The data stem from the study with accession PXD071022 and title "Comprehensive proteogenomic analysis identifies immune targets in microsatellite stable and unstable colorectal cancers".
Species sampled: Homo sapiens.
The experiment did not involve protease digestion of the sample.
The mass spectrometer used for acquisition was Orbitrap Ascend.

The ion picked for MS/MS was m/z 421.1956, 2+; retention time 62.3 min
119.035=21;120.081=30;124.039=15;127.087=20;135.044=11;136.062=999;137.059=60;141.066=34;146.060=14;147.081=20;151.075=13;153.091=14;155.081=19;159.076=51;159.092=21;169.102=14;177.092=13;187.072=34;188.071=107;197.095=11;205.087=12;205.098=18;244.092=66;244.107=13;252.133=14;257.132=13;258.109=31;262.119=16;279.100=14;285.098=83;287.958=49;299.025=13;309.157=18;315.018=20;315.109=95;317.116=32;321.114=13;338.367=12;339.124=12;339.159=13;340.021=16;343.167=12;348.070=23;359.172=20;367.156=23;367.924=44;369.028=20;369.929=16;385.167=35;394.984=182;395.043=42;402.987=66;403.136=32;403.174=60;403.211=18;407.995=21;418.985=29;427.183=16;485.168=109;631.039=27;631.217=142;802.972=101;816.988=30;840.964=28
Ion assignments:
m/z 205.098: y1
m/z 262.119: y2
m/z 359.172: y3
m/z 187.072: b2
m/z 258.109: b3
m/z 244.107: y2-18
m/z 159.076: a2
m/z 159.092: Imm-W
First choice: GEAAGPPGW (highly likely)
Modified residues: none | Theoretical neutral mass: 840.3766 Da | Error: +0.0 ppm | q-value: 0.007 | From protein: Bromo adjacent homology domain-containing 1 protein (BAHD1, Q8TBE0) | Protein positions: 267-275 | Protein's organism: Homo sapiens